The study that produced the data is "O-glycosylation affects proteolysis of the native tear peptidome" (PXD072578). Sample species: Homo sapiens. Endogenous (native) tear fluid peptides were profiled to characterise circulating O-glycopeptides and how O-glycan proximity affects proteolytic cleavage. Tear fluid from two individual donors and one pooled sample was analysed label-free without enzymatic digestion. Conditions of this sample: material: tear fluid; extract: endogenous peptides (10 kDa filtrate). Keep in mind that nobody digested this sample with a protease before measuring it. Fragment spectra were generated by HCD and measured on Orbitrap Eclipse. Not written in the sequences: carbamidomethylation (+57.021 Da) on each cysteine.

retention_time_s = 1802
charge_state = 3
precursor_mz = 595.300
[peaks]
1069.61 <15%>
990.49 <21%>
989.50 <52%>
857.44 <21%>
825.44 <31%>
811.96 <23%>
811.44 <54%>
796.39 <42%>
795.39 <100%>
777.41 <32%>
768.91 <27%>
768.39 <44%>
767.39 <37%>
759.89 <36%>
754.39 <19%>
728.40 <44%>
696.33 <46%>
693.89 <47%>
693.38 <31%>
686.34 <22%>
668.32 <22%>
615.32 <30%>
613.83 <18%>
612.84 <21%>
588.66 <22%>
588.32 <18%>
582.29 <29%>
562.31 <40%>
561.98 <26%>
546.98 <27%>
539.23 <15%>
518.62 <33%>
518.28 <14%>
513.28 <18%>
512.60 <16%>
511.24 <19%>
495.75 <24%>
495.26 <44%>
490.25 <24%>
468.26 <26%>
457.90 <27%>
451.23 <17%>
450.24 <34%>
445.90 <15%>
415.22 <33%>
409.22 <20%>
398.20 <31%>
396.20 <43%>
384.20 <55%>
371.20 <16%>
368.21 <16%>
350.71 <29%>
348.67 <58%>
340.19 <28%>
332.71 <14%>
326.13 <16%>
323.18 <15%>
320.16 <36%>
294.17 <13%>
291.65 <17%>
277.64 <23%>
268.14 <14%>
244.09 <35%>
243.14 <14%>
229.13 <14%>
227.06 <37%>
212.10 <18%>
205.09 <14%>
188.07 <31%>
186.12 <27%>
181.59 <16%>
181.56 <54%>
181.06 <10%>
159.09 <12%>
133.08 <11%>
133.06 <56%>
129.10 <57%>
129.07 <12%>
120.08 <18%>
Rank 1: AGKGMHGGVPGGKQFIEN
Reliability: highly likely
Modified residues: none
Formula: C77H122N24O23S
Calculated mass: 1782.8835 Da
Share of listed intensity explained: 28%
Backbone bonds with an ion: 6 of 17
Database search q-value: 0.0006
From protein: Extracellular glycoprotein lacritin (LACRT, Q9GZZ8)
Precursor neutral mass: 1782.878 Da
Annotated peaks: {"120.08": "b3-H2O(2+)", "129.07": "b2", "133.06": "y1", "212.10": "int(PGG)", "244.09": "y2-H2O", "291.65": "b6(2+)", "320.16": "b7(2+)", "326.13": "int(GMH)", "348.67": "b8(2+)", "371.20": "int(GGKQ)", "398.20": "b9(2+)", "409.22": "y7-H2O(2+)", "468.26": "int(PGGKQ)", "495.26": "y9(2+)", "582.29": "b6", "696.33": "b8", "795.39": "b9", "989.50": "y9"}